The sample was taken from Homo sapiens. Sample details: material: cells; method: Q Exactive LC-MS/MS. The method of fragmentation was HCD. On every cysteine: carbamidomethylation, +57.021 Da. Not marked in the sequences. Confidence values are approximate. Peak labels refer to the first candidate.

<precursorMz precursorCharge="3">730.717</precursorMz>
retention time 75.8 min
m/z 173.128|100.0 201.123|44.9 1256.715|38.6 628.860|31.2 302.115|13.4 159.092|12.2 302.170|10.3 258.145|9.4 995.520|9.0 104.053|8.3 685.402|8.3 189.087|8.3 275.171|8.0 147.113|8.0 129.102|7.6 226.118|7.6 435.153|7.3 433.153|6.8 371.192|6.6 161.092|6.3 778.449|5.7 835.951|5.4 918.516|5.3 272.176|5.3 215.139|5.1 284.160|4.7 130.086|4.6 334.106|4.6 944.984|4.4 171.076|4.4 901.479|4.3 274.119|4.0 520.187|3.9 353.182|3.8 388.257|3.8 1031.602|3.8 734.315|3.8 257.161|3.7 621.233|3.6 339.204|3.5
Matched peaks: [(104.053, "imm M"), (129.102, "y1-H2O"), (130.086, "y1-NH3"), (147.113, "y1"), (159.092, "imm W"), (161.092, "internal-TS-CO"), (171.076, "internal-TS-H2O"), (173.128, "a2"), (189.087, "internal-TS"), (201.123, "b2"), (215.139, "internal-LT"), (226.118, "internal-PQ"), (257.161, "y2-H2O"), (258.145, "y2-NH3"), (274.119, "internal-DW-CO"), (275.171, "y2"), (284.160, "b3-H2O"), (302.115, "internal-DW"), (302.170, "b3"), (334.106, "internal-SMD"), (339.204, "internal-LPQ"), (371.192, "b4-H2O"), (388.257, "y3"), (433.153, "internal-MDW"), (435.153, "internal-TSMD"), (520.187, "internal-SMDW"), (628.860, "y11(2+)"), (685.402, "y12(2+)"), (778.449, "y13(2+)"), (835.951, "y14(2+)"), (901.479, "y15(2+)"), (918.516, "y8"), (944.984, "y16(2+)"), (995.520, "y17(2+)"), (1031.602, "y9"), (1256.715, "y11")]
Candidate sequences:
#1 SLTSMDWLPQLTMRAAIQK, 0.99
Modified residues: none
Monoisotopic mass: 2189.1337 Da
Share of listed intensity explained: 96%
From protein: Forkhead box protein J3 (FOXJ3, Q9UPW0)
Protein positions: 23-41
Organism: Homo sapiens